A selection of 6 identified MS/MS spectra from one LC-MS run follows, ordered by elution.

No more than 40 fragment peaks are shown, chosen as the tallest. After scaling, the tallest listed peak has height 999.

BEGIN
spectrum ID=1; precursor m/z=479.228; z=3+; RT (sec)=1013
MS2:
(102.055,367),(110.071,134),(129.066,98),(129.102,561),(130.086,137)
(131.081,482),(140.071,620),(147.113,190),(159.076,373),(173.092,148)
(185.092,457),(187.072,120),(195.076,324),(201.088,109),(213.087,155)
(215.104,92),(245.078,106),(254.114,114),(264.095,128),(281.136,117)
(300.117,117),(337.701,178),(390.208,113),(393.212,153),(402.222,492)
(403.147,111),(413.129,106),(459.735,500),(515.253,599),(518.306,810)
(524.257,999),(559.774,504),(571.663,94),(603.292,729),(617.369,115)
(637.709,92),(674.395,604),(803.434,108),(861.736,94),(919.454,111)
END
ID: ETSAEDEGVSQRK
Assignment confidence: 99%
Assigned peaks:
m/z 147.113: y1+ +K
m/z 518.306: y4+ +SQR
m/z 617.369: y5+ +V
m/z 674.395: y6+ +G
m/z 337.701: y6++
m/z 803.434: y7+ +E
m/z 402.222: y7++
m/z 459.735: y8++ +D
m/z 524.257: y9++ +E
m/z 559.774: y10++ +A
m/z 603.292: y11++ +S
m/z 129.102: y1-H2O+
m/z 130.086: y1-NH3+
m/z 515.253: y9-H2O++
m/z 213.087: b2-H2O+
m/z 300.117: b3-H2O+
m/z 102.055: a1+
m/z 131.081: internal SA-CO
m/z 159.076: internal SA
m/z 173.092: internal AE-CO
m/z 187.072: internal EG
m/z 201.088: internal AE
m/z 245.078: internal ED
m/z 403.147: internal SAED

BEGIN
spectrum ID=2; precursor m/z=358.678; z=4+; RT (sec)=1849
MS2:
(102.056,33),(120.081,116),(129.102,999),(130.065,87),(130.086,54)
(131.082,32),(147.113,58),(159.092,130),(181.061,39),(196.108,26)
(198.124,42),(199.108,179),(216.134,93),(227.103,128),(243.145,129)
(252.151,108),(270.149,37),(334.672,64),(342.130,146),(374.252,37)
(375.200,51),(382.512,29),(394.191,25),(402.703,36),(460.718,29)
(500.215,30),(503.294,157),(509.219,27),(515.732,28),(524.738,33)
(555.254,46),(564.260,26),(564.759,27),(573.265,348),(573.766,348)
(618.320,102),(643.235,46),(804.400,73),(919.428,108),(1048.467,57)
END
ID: ASKPEDWDERAK
Assignment confidence: 99%
Assigned peaks:
m/z 147.113: y1+ +K
m/z 374.252: y3+ +RA
m/z 503.294: y4+ +E
m/z 252.151: y4++
m/z 618.320: y5+ +D
m/z 804.400: y6+ +W
m/z 402.703: y6++
m/z 919.428: y7+ +D
m/z 1048.467: y8+ +E
m/z 524.738: y8++
m/z 573.265: y9++ +P
m/z 382.512: y9+++
m/z 129.102: y1-H2O+
m/z 130.086: y1-NH3+
m/z 243.145: y4-H2O++
m/z 394.191: y6-NH3++
m/z 515.732: y8-H2O++
m/z 564.260: y9-H2O++
m/z 131.082: a2+
m/z 342.130: internal PED
m/z 643.235: internal PEDWD
m/z 102.056: immonium E
m/z 159.092: immonium W
m/z 564.759: y9-H2O++ M+1
m/z 573.766: y9++ M+1

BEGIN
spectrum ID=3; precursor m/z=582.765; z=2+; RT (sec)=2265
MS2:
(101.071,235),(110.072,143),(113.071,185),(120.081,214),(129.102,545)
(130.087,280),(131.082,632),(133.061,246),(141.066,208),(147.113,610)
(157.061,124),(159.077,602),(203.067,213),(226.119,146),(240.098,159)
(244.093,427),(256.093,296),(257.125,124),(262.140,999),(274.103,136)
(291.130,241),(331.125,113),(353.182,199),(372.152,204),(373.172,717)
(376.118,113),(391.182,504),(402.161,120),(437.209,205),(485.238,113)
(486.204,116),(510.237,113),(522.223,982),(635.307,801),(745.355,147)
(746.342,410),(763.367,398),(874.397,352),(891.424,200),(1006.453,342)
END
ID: ASDQQLMEDK
Assignment confidence: 99%
Assigned peaks:
m/z 147.113: y1+ +K
m/z 262.140: y2+ +D
m/z 391.182: y3+ +E
m/z 522.223: y4+ +M
m/z 635.307: y5+ +L
m/z 763.367: y6+ +Q
m/z 891.424: y7+ +Q
m/z 1006.453: y8+ +D
m/z 159.077: b2+ +AS
m/z 274.103: b3+ +D
m/z 402.161: b4+ +Q
m/z 129.102: y1-H2O+
m/z 130.087: y1-NH3+
m/z 373.172: y3-H2O+
m/z 745.355: y6-H2O+
m/z 746.342: y6-NH3+
m/z 874.397: y7-NH3+
m/z 437.209: y7-H2O++
m/z 141.066: b2-H2O+
m/z 256.093: b3-H2O+
m/z 131.082: a2+
m/z 203.067: internal SD
m/z 244.093: internal DQ
m/z 257.125: internal QQ
m/z 331.125: internal SDQ
m/z 372.152: internal DQQ
m/z 376.118: internal MED
m/z 485.238: internal DQQL
m/z 101.071: immonium Q

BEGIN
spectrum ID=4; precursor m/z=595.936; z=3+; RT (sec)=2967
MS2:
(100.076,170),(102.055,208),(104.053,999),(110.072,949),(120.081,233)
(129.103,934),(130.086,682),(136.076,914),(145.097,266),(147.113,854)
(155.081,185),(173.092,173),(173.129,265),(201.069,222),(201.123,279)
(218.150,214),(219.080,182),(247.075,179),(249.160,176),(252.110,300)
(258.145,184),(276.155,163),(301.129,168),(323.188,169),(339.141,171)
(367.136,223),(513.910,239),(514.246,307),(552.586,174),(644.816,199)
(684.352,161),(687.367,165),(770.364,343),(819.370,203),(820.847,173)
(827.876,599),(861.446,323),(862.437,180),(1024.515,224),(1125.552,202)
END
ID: MN[Deamidated]GGHYTYSENRVEK
Assignment confidence: 99%
Assigned peaks:
m/z 147.113: y1+ +K
m/z 276.155: y2+ +E
m/z 323.188: y5++ +NRV
m/z 861.446: y7+ +SE
m/z 1024.515: y8+ +Y
m/z 1125.552: y9+ +T
m/z 644.816: y10++ +Y
m/z 770.364: y13++ +GGH
m/z 513.910: y13+++
m/z 827.876: y14++ +N[Deamidated]
m/z 247.075: b2+ +MN[Deamidated]
m/z 129.103: y1-H2O+
m/z 130.086: y1-NH3+
m/z 258.145: y2-H2O+
m/z 819.370: y14-NH3++
m/z 219.080: a2+
m/z 252.110: internal GGH
m/z 301.129: internal HY
m/z 367.136: internal N[Deamidated]GGH
m/z 102.055: immonium E
m/z 104.053: immonium M
m/z 110.072: immonium H
m/z 136.076: immonium Y
m/z 514.246: y13+++ M+1

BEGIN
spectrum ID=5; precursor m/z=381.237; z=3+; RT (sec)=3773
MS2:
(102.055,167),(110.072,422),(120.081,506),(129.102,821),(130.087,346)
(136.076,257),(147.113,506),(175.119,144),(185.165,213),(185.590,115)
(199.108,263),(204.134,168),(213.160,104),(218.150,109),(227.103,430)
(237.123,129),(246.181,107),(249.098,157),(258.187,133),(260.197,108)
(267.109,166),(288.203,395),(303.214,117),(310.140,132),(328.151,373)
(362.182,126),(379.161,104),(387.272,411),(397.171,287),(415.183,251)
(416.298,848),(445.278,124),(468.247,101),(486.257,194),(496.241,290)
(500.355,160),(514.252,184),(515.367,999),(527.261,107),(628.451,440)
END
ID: PETSVLVLRK
Assignment confidence: 99%
Assigned peaks:
m/z 147.113: y1+ +K
m/z 303.214: y2+ +R
m/z 416.298: y3+ +L
m/z 515.367: y4+ +V
m/z 258.187: y4++
m/z 628.451: y5+ +L
m/z 227.103: b2+ +PE
m/z 328.151: b3+ +T
m/z 415.183: b4+ +S
m/z 514.252: b5+ +V
m/z 129.102: y1-H2O+
m/z 130.087: y1-NH3+
m/z 310.140: b3-H2O+
m/z 397.171: b4-H2O+
m/z 496.241: b5-H2O+
m/z 199.108: a2+
m/z 486.257: a5+
m/z 185.165: internal VL-CO
m/z 213.160: internal VL
m/z 102.055: immonium E

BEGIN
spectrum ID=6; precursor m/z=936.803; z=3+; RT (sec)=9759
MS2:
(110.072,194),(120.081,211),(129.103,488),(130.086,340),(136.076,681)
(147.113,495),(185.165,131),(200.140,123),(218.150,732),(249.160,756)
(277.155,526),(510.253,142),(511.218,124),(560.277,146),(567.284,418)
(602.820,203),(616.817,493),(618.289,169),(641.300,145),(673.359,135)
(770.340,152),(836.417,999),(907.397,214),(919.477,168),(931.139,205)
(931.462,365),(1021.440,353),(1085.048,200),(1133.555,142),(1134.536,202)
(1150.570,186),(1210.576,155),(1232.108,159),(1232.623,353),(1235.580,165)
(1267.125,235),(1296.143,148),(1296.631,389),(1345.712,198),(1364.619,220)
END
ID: IYIDQTRENVLVETLNHEMYEAK
Assignment confidence: 99%
Assigned peaks:
m/z 147.113: y1+ +K
m/z 218.150: y2+ +A
m/z 510.253: y4+ +YE
m/z 641.300: y5+ +M
m/z 770.340: y6+ +E
m/z 907.397: y7+ +H
m/z 1021.440: y8+ +N
m/z 511.218: y8++
m/z 1134.536: y9+ +L
m/z 1235.580: y10+ +T
m/z 618.289: y10++
m/z 1364.619: y11+ +E
m/z 277.155: b2+ +IY
m/z 1133.555: b9+
m/z 567.284: b9++
m/z 1232.623: b10+ +V
m/z 616.817: b10++
m/z 1345.712: b11+ +L
m/z 673.359: b11++
m/z 129.103: y1-H2O+
m/z 130.086: y1-NH3+
m/z 200.140: y2-H2O+
m/z 249.160: a2+
m/z 110.072: immonium H
m/z 136.076: immonium Y

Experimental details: The sample was prepared from Homo sapiens. Sample details: method: Q Exactive, LC-MS/MS. Fragmentation mode: HCD.